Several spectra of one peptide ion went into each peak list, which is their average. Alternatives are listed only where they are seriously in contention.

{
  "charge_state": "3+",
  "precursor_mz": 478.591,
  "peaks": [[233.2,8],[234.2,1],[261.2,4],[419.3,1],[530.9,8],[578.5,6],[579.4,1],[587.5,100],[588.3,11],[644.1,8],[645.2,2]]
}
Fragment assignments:
233.2: a2
261.2: b2
530.9: y8 2+
578.5: y9-H2O 2+
587.5: y9 2+
644.1: y10 2+
Putative peptide: FLLDNWHTIFK
Certainty: strong
Mods: none
Elemental formula: C71H100N16O16
Theoretical neutral mass: 1432.7503 Da
Protein match: Lid2 complex component lid2 (lid2, Q9HDV4)
Taxon: Schizosaccharomyces pombe

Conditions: Taxonomy: Schizosaccharomyces pombe. Precursor fragmentation: CID. Expect fragment mass errors of up to 0.5 m/z.